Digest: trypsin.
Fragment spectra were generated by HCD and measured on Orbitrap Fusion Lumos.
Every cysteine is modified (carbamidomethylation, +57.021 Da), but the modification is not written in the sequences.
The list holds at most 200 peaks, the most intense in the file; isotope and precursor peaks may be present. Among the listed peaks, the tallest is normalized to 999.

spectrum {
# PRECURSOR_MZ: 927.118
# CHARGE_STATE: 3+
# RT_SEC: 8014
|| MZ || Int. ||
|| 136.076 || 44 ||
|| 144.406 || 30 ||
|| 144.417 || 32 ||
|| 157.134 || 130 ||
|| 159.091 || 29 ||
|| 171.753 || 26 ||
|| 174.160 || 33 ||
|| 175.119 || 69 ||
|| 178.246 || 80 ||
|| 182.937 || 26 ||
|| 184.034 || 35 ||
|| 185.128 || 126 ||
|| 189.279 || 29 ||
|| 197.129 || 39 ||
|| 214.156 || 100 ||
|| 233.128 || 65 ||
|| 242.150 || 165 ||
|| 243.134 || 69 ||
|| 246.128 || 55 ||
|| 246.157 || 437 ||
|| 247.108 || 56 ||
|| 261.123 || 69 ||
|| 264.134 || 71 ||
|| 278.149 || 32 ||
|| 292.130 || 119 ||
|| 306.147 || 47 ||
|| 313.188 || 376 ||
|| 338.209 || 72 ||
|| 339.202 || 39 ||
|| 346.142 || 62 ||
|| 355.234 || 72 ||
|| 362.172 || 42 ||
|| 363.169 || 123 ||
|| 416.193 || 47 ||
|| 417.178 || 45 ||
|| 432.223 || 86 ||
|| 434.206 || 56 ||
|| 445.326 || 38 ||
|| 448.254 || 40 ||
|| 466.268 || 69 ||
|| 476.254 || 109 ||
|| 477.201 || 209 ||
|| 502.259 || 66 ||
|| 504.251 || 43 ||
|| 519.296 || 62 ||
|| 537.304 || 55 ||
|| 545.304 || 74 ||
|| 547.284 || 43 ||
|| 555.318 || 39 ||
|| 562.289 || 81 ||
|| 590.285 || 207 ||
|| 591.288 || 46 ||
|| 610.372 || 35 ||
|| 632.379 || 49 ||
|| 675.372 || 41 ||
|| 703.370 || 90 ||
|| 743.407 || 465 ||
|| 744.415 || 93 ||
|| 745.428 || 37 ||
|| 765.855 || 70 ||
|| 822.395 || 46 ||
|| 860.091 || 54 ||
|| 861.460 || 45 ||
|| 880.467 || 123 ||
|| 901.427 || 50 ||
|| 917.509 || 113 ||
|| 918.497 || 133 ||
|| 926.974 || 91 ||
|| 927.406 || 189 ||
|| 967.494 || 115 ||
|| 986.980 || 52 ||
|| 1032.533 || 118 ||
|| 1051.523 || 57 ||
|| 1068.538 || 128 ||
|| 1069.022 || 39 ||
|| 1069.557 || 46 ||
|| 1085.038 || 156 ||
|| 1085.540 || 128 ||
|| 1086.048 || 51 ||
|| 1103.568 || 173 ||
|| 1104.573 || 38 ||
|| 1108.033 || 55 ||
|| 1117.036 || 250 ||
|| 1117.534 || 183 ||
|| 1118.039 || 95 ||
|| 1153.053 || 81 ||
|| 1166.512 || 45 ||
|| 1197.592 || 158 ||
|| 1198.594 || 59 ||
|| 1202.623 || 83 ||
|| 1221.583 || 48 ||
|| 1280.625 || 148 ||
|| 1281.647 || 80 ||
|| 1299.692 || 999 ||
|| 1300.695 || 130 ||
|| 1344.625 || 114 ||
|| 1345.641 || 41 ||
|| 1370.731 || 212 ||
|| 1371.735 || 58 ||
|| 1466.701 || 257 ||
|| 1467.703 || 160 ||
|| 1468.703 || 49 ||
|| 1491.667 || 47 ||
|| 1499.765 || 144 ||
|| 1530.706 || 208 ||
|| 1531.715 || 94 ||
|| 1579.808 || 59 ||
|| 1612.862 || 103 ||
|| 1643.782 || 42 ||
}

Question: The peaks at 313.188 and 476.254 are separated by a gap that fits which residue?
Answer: The interval measures 163.066 and matches tyrosine (Y), residue mass 163.063.

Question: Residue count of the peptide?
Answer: 24 residues in total.

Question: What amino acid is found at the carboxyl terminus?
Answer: It is arginine (R).

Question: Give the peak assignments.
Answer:
- 743.407: y7
- 246.157: y2
- 313.188: b3
- 1466.701: y13-CH4SO
- 1117.036: y19²⁺
- 477.201: int(PYTD)
- 1530.706: y13
- 590.285: y11-H2O²⁺
- 1117.534: y19²⁺+i
- 1467.703: y13-CH4SO+i
- 1197.592: y11
- 1085.038: y19-CH4SO²⁺
- 1280.625: y12-CH4SO
- 157.134: a2
- 1068.538: y10
- 1085.540: y19-CH4SO²⁺+i
- 185.128: b2
- 363.169: int(QYA)
- 880.467: y8
- 967.494: y9
- 1344.625: y12
- 476.254: b4
- 1118.039: y19²⁺+2i
- 1531.715: y13+i
- 744.415: y7+i
- 703.370: int(PYTDLI)
- 432.223: y4
- 545.304: y5
- 765.855: y13²⁺
- 175.119: y1
- 519.296: a5
- 1198.594: y11+i
- 1051.523: y10-NH3
- 1108.033: y19-H2O²⁺
- 986.980: y17²⁺
- 1086.048: y19-CH4SO²⁺+2i
- 1468.703: y13-CH4SO+2i
- 822.395: y14²⁺
- 136.076: imm(Y)
- 547.284: b5
- 1643.782: y14
- 362.172: int(PYT)
- 448.254: a4
- 159.091: imm(W)

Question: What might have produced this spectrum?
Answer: AIQYAPYTDLIWM[Oxidation]ETSHPTIADAR - 0.99
Probable co-eluting peptide: QLLEAPVADATSILQER/2 at m/z 927.50, with b2 242.150, b3 355.234, b5 555.318, y8 917.509, y9 1032.533, y10 1103.568, y12 1299.692, y13 1370.731, y14 1499.765, y15 1612.862